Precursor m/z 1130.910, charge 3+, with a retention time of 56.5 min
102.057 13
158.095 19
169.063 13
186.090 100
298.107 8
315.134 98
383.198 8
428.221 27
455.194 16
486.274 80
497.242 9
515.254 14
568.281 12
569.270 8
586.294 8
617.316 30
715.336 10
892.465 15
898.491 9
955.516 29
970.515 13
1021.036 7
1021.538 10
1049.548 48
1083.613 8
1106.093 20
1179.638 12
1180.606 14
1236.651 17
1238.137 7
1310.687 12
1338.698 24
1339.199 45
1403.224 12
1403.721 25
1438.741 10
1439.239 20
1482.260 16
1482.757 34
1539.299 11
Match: NAELSAEGFNFIGTGVSGGEEGALKGPAIMPGGQK, 99%
Modified residues: none
Chemical formula: C147H232N40O50S
Calculated monoisotopic mass: 3389.6562 Da
Matched intensity: 92%
Backbone bonds with an ion: 18 of 34
Protein match: 6-phosphogluconate dehydrogenase, decarboxylating (gndA, A0A1D2LDY5)
Order not fixed by the main ion series: N1-A2, G8-F9, G15-V16, S17-L24, P27-I29, P31-K35
Annotated peaks: 102.057 is Imm-E; 158.095 is a2; 169.063 is b2-NH3; 186.090 is b2; 298.107 is b3-NH3; 315.134 is b3; 428.221 is b4; 486.274 is y5; 497.242 is b5-H2O; 515.254 is b5; 568.281 is b6-H2O; 569.270 is b6-NH3; 586.294 is b6; 617.316 is y6; 715.336 is b7; 892.465 is y19++; 898.491 is y9; 955.516 is y10; 970.515 is y21++; 1021.036 is y22++; 1021.538 is y22++ isotope; 1049.548 is y23++; 1083.613 is y11; 1106.093 is y24++; 1179.638 is y25++; 1236.651 is y26++; 1338.698 is y28++; 1339.199 is y28++ isotope; 1403.224 is y29++; 1403.721 is y29++ isotope; 1438.741 is y30++; 1439.239 is y30++ isotope; 1482.260 is y31++; 1482.757 is y31++ isotope

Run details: Sample conditions: material: bacterial cells; medium: meat simulation medium; time: exponential growth phase. The enzyme used for digestion was trypsin. Run on Q Exactive HF-X, fragmented with HCD.